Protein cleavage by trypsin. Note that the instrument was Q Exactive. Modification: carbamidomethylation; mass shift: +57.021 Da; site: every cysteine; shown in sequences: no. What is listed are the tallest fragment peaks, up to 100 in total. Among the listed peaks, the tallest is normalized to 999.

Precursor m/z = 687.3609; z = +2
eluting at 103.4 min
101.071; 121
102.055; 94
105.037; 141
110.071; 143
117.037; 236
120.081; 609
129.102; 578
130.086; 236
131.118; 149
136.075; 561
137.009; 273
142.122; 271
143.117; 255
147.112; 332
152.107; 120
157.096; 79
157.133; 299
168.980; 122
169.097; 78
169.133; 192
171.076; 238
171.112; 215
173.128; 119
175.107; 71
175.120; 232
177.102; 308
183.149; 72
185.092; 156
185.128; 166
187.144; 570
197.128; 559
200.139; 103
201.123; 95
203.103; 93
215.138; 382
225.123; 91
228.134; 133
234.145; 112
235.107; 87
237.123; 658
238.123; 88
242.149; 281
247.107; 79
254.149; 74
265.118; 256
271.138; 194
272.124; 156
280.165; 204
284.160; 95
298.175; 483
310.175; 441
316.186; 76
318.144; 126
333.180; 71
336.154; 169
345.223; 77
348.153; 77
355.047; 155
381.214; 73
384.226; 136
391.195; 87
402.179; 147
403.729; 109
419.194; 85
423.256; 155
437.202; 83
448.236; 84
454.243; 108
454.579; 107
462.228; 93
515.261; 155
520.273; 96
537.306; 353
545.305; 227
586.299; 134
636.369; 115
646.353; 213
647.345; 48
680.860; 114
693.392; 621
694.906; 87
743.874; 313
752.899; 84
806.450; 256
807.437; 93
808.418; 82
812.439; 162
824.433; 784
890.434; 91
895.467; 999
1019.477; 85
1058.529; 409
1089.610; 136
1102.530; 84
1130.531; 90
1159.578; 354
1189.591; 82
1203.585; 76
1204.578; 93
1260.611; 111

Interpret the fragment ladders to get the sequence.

The precursor m/z of 687.3609 at charge 2+ translates to a neutral mass of 1372.707 Da.

y fragments, read from the C-terminus, starting with one water and one proton (19.018):
y1 147.112: +128.094 = K
y2 310.175: +163.063 = Y
y3 423.256: +113.081 = L/I
y4 537.306: +114.050 = N
y5 636.369: +99.063 = V
y6 693.392: +57.023 = G
y7 824.433: +131.041 = M
y8 895.467: +71.034 = A
y9 1058.529: +163.062 = Y
y10 1159.578: +101.049 = T
Intact peptide (MH+) less the final y ion: 214.14 = a gap that fits L/I + T (order open)

b fragments, read from the N-terminus, starting with one proton (1.007):
b2 215.138: +214.131 = a gap that fits L/I + T (order open)
b3 316.186: +101.048 = T

Combined: (214.131 Da)TYAMGVNLYK. These steps give only the mass of each gap. L is written for L/I.

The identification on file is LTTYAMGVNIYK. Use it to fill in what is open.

The gap of 214.131 is LT, calculated 214.132.
Whole peptide: calculated 1372.706 Da, measured 1372.707.

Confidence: 99%
Peak labels:
895.47,y8
824.43,y7
693.39,y6
129.10,y1-H2O
187.14,a2
136.08,imm. Y
197.13,b2-H2O
298.18,b3-H2O
310.18,y2
1058.53,y9
215.14,b2
1159.58,y10
537.31,y4
147.11,y1
130.09,y1-NH3
271.14,internal GVN
336.15,internal TYA
423.26,y3
402.18,internal MGVN
318.14,internal TYA-H2O
636.37,y5
520.27,y4-NH3
391.20,internal NIY
448.24,y8++
437.20,internal TTYA
316.19,b3